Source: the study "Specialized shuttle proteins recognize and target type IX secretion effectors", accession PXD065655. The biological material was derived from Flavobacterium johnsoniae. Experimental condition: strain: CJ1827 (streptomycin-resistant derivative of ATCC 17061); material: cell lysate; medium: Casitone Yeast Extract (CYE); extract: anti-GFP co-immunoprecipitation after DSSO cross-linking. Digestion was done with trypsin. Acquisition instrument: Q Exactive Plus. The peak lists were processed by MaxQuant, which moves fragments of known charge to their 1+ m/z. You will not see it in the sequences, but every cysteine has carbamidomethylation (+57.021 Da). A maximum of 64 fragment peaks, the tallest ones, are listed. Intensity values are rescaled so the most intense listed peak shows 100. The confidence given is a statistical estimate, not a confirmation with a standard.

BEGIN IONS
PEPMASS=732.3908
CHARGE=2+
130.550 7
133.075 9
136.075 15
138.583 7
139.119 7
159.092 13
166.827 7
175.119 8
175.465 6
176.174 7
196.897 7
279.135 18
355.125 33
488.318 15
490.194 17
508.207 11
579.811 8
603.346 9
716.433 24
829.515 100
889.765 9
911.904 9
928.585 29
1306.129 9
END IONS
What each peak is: 136.075 [immonium Y]; 175.119 [y(1)]; 355.125 [b(3)-H2O]; 488.318 [y(4)]; 603.346 [y(5)]; 716.433 [y(6)]; 829.515 [y(7)]; 928.585 [y(8)]
Best match: EENYVLLDSIIR (very strong)
Modifications: none; Elemental formula: C65H106N16O22; Calculated mass: 1462.7668 Da; Intensity explained: 61%; Source protein: beta-N-acetylhexosaminidase (SAMN05444388_102368, A0A1M5J3F4); Residues: 296-307